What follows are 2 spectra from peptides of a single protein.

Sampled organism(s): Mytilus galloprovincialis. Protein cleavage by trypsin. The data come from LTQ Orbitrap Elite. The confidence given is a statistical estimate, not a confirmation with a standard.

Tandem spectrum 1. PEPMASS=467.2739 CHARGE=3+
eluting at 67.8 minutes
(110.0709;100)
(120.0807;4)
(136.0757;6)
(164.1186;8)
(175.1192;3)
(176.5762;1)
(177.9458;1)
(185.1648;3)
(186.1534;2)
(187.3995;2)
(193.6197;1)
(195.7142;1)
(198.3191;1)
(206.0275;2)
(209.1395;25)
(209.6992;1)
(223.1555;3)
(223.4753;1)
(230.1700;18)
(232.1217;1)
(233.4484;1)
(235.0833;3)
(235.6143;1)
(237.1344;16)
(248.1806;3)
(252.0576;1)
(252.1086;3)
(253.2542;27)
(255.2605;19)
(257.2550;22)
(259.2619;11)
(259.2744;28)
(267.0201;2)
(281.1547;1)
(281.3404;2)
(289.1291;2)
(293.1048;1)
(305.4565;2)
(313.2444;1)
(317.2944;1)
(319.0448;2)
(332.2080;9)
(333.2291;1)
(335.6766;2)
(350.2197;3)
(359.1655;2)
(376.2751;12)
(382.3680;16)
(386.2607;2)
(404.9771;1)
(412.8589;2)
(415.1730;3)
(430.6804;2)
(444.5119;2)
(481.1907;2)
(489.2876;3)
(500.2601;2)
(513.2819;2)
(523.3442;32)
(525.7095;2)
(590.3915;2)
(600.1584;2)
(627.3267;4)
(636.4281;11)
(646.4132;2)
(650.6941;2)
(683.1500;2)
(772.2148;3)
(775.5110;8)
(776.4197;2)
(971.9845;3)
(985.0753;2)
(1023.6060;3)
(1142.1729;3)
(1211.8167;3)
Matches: {"HVLYNHIFK(+229.16)": "firm, 99%"}
Identified fragments:
mz,ion
110.0709,H immonium
523.3442,y2
209.1395,a2
230.1700,whole tag
237.1344,b2
376.2751,y1
636.4281,y3
332.2080,b3-H2O
136.0757,Y immonium
120.0807,F immonium
627.3267,b5
350.2197,b3
252.1086,int. NH
415.1730,int. YNH
513.2819,b4

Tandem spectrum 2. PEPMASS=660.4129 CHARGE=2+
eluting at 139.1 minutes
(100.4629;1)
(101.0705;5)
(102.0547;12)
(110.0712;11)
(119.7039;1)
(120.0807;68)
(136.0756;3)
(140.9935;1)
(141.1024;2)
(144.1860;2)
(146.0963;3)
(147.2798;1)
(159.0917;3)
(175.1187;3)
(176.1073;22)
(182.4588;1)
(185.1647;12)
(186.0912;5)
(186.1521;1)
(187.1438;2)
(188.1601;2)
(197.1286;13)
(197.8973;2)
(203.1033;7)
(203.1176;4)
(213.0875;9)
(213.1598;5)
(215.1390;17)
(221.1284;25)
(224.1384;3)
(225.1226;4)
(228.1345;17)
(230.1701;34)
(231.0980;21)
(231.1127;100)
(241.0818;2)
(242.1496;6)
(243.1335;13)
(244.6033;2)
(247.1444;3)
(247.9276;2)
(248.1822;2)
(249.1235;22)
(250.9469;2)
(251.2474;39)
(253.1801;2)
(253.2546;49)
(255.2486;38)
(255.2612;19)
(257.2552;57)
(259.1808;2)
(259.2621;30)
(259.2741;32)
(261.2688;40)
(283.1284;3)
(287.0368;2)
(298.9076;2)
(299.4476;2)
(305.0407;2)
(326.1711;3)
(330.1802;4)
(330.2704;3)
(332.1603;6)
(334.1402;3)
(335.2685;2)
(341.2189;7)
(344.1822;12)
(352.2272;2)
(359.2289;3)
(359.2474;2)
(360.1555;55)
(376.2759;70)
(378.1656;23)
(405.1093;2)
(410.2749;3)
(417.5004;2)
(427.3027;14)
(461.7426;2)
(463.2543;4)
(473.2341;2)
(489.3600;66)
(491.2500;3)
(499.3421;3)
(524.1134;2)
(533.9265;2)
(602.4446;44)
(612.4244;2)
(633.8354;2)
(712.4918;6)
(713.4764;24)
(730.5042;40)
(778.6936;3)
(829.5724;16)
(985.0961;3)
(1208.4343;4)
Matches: {"FTELVQLIK(+229.16)": "firm, 99%"}
Identified fragments:
mz,ion
231.1127,b2-H2O
376.2759,y1
120.0807,F immonium
489.3600,y2
360.1555,b3-H2O
602.4446,y3
730.5042,y4
230.1701,whole tag
221.1284,a2
713.4764,y4-NH3
378.1656,b3
249.1235,b2
231.0980,int. TE
228.1345,int. VQ
215.1390,int. EL-CO
829.5724,y5
243.1335,int. EL
102.0547,E immonium
344.1822,int. TEL
185.1647,int. LV-CO
213.0875,int. TE-H2O
203.1033,int. TE-CO
341.2189,int. LVQ
712.4918,y4-H2O
242.1496,int. QL
213.1598,int. LV
101.0705,Q immonium
463.2543,a4
225.1226,int. EL-H2O
326.1711,int. TEL-H2O
491.2500,b4
359.2474,y1-NH3

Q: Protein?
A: Transforming growth factor-beta-induced protein (MGAL_10B071309, A0A8B6C1U1).

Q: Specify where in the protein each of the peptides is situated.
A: FTELVQLIK (576-584), HVLYNHIFK (628-636).

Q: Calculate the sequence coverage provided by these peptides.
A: Residue count: 18 covered of 1363 total (1%).